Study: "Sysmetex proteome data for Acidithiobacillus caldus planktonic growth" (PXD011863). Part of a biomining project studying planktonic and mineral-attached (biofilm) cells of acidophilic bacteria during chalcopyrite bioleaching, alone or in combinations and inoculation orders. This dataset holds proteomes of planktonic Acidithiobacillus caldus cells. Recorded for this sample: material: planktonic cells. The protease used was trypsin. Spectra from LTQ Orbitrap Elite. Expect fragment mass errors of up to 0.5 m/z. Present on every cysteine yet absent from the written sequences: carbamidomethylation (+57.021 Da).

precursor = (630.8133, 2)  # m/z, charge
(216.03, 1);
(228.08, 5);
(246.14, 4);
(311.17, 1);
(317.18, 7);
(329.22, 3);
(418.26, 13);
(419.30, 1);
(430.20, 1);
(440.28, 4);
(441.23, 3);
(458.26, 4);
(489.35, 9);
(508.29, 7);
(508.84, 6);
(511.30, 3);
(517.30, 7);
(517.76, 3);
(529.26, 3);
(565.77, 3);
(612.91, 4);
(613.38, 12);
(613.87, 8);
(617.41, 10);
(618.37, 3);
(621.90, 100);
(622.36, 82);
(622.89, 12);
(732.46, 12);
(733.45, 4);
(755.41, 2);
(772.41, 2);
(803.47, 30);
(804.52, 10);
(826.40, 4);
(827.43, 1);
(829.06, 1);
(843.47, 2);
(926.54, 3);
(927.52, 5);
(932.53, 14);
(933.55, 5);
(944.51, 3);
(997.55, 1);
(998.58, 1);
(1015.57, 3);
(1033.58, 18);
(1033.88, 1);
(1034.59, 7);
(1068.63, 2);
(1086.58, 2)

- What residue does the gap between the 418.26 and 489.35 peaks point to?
  Delta = 71.09; match: alanine (A) (residue mass 71.04).

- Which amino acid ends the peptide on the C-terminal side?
  Arginine, R.

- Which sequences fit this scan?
  LNTEADQATAAR (0.99)

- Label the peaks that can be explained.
  y2 (246.14); y3 (317.18); b3 (329.22); y4 (418.26); y4 isotope (419.30); b4-H2O (440.28); b4 (458.26); y5 (489.35); b5-H2O (511.30); y10++ (517.30); b5 (529.26); y6 (617.41); y6 isotope (618.37); precursor-H2O++ (621.90); y7 (732.46); y7 isotope (733.45); b7-NH3 (755.41); b7 (772.41); y8 (803.47); y8 isotope (804.52); b8-NH3 (826.40); b8-NH3 isotope (827.43); b8 (843.47); b9-H2O (926.54); b9-NH3 (927.52); y9 (932.53); y9 isotope (933.55); b9 (944.51); b10-H2O (997.55); y10 (1033.58); b11 (1086.58)

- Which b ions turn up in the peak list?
  b3, b4, b5, b7, b8, b9 and b11.

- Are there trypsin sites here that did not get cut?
  No site was missed.

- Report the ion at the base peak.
  The ion precursor-H2O++ gives the peak at m/z 621.90; it corresponds to the whole peptide after loss of water.

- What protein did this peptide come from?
  Thioredoxin (BAE27_14400, A0A1E7YTD3), residues 94 to 105.